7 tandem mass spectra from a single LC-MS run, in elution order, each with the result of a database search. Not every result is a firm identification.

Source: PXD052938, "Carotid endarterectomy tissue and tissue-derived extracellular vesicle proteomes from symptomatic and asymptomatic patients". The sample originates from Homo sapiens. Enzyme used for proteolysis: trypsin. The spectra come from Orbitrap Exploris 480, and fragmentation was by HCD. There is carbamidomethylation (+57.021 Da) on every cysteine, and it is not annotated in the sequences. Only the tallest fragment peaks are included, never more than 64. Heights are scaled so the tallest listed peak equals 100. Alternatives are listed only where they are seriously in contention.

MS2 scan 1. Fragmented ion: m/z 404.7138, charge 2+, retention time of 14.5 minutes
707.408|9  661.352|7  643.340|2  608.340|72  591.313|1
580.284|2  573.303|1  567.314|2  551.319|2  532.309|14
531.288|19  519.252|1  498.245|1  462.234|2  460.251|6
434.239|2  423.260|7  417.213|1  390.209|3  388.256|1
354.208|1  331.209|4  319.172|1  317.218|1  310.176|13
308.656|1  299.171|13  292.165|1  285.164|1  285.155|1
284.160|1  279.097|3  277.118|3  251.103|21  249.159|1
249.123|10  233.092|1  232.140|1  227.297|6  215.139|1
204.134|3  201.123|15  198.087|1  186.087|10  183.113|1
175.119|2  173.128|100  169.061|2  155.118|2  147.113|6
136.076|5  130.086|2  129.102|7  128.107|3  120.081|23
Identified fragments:
120.08,immonium F
532.31,y6
249.12,a2
129.10,y1-18
661.35,y7
147.11,y1
277.12,b2
204.13,y2
130.09,y1-17
643.34,y7-18
317.22,y3
388.26,y4
Call: FEGSALGK
Match confidence: good
Other possibilities: n/a
Modified residues: none
Chemical formula: C36H57N9O12
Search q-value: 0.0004
Organism: Homo sapiens

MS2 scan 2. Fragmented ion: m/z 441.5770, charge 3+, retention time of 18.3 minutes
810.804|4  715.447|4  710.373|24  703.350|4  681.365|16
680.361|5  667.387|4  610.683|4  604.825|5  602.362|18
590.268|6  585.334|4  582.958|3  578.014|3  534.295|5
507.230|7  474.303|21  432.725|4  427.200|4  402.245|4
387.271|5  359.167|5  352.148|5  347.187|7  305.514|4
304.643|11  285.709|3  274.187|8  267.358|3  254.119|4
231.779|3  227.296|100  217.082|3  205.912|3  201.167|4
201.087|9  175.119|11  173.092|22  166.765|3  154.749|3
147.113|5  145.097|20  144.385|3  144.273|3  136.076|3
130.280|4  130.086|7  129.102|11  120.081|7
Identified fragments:
474.30,y4
602.36,y5
304.64,b6^2+
175.12,y1
274.19,y2
507.23,b5
590.27,b6-18
387.27,y3
604.83,y11-17^2+
703.35,b7-18
585.33,y5-17
254.12,b5^2+
715.45,y6
Call: PSNHATIQSIVR
Match confidence: firm
Other possibilities: n/a
Modified residues: none
Chemical formula: C56H95N19O18
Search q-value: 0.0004

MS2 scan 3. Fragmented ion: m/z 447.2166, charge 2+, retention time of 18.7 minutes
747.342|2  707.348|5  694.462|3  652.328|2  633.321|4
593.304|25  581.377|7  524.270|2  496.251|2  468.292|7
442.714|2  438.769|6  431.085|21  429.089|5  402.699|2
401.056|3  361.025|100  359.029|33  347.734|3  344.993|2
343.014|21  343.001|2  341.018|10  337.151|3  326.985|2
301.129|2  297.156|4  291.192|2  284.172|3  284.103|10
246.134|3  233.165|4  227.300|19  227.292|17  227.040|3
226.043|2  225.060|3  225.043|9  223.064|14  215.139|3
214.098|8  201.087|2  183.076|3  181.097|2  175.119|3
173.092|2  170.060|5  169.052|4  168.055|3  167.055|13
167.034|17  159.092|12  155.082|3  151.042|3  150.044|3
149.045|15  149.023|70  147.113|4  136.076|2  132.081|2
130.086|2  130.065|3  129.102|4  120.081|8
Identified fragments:
593.30,y5
159.09,immonium W
284.10,b2-17
707.35,y6
297.16,y5^2+
175.12,y1
496.25,y4
301.13,b2
136.08,immonium Y
Call: WNPSYAR
Match confidence: tentative
Other possibilities: n/a

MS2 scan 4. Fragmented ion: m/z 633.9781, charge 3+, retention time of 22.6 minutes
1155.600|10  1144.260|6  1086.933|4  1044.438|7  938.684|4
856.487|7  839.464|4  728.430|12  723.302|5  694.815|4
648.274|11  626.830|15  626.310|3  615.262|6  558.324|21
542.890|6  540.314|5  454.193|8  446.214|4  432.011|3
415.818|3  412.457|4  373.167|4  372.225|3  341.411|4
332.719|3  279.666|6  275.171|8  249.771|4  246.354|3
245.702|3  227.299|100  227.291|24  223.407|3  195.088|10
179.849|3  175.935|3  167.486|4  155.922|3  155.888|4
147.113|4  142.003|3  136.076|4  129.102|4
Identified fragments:
558.32,y6
626.83,y13^2+
728.43,y8
648.27,b7
1155.60,y12
195.09,b2
454.19,int P[Oxidation]GP[Oxidation]P[Oxidation]G
275.17,y3
856.49,y9
1044.44,b11
615.26,b13^2+
279.67,y6^2+
839.46,y9-17
129.10,y1-18
373.17,b8^2+
147.11,y1
Call: GHP[Oxidation]GP[Oxidation]P[Oxidation]GPP[Oxidation]GEQGLP[Oxidation]GLAGK
Match confidence: tentative
Other possibilities: n/a

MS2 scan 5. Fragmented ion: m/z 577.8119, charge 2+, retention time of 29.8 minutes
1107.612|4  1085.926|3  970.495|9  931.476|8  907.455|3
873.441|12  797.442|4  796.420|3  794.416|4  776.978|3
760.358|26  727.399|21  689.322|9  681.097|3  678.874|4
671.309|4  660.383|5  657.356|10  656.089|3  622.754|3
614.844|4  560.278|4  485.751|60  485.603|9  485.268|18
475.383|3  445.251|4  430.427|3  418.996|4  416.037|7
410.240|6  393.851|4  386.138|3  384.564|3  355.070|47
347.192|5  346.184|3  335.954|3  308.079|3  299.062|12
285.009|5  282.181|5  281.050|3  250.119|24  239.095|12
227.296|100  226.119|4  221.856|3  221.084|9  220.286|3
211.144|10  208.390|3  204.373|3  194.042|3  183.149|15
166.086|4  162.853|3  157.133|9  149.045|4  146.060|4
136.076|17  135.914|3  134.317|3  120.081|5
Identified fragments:
485.75,y9^2+
760.36,y7
873.44,y8
157.13,a2
689.32,y6
970.50,y9
282.18,b3
445.25,y4
560.28,y5
671.31,y6-18
346.18,y3
Call: LAPLAEDVRGN
Match confidence: firm
Other possibilities: n/a
Modified residues: none
Chemical formula: C49H83N15O17
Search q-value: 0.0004
Organism: Homo sapiens

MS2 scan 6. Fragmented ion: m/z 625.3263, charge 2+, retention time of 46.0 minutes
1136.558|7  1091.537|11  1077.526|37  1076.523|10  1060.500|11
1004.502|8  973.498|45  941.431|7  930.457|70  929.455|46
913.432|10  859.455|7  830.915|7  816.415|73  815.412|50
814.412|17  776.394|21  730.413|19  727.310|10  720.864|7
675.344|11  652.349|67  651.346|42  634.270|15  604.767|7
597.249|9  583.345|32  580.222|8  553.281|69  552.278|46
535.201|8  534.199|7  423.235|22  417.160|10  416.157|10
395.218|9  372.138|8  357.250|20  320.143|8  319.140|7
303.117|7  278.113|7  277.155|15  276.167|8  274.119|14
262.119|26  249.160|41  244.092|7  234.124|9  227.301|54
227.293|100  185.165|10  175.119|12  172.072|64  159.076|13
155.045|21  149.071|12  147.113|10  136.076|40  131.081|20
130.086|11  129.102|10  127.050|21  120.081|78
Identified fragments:
120.08,immonium F
973.50,y8
249.16,a2
136.08,immonium Y
583.35,y5
357.25,y3
730.41,y6
277.16,b2
130.09,y1-17
129.10,y1-18
147.11,y1
859.46,y7
1136.56,y9
Call: LYNEFPEPIK
Match confidence: firm
Other possibilities: n/a
Modified residues: none
Chemical formula: C60H88N12O17
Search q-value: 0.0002
Organism: Homo sapiens

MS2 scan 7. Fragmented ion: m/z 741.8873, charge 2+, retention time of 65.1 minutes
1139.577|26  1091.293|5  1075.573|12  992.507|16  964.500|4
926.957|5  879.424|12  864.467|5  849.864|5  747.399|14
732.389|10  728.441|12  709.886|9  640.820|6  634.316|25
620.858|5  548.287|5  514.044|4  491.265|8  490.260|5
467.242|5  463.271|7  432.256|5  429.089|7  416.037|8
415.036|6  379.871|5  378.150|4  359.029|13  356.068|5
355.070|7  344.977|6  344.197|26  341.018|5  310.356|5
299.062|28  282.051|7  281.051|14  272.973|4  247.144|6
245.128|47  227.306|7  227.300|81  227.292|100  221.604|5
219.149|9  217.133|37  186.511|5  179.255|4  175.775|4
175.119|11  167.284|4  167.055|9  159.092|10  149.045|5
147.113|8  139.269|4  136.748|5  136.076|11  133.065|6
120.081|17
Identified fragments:
245.13,b2
217.13,a2
344.20,b3
1139.58,y9
120.08,immonium F
992.51,y8
1075.57,y9-64
879.42,y7
732.39,y6
709.89,prec-64^2+
147.11,y1
491.27,b4
463.27,a4
490.26,y4
864.47,b7
Call: PFVFLM[Oxidation]IEQNTK
Match confidence: firm
Other possibilities: n/a
Modified residues: oxidation on M6
Chemical formula: C69H107N15O19S
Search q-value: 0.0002
Organism: Homo sapiens